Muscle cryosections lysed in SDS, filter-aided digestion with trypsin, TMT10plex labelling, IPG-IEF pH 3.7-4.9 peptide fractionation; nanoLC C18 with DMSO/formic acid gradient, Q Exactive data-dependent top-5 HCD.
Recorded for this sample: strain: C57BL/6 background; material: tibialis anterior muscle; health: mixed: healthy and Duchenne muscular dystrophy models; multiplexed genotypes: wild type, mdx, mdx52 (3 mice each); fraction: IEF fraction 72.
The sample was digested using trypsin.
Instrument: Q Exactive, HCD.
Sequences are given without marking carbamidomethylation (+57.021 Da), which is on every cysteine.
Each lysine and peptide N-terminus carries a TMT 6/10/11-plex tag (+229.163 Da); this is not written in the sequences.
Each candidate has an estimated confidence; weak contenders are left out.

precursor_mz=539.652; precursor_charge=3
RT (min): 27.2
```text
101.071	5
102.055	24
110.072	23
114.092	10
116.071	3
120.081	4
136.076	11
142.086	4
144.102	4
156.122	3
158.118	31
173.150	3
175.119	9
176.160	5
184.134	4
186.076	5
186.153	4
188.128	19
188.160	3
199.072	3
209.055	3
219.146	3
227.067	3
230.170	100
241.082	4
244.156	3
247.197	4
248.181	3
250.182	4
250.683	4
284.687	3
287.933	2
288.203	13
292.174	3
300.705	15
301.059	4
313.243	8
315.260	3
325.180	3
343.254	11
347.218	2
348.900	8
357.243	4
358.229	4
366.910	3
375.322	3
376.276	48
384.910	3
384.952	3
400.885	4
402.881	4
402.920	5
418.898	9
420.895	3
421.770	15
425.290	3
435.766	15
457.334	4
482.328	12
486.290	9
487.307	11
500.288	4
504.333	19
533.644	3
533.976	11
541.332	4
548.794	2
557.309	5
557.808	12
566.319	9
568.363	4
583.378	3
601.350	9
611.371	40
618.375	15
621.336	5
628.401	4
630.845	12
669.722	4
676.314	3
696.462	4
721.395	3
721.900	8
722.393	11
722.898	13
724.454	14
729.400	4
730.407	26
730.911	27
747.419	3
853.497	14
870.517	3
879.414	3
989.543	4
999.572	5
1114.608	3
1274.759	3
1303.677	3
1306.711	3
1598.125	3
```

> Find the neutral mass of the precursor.
Computed: 1615.934 Da. Method: (m/z − 1.00728) × 3.

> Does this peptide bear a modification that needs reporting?
No, none to report.

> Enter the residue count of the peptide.
Residues: 9.

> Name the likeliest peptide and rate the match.
LREIEENQK - 99%

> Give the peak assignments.
Q immonium = 101.071; E immonium = 102.055; intact tag = 230.170; y2-17^2 = 244.156; b2^2 = 250.182; a1 = 315.260; b1 = 343.254; y1 = 376.276; b5^2 = 435.766; b2-17 = 482.328; y2-17 = 487.307; b6^2 = 500.288; y2 = 504.333; precursor-18^3 = 533.644; precursor-17^3 = 533.976; b7-17^2 = 548.794; b7^2 = 557.309; y3-17 = 601.350; b3-17 = 611.371; y3 = 618.375; b8^2 = 621.336; b3 = 628.401; b4-17 = 724.454; y4-18 = 729.400; y4 = 747.419; b5-17 = 853.497; b5 = 870.517; y6 = 989.543; b6 = 999.572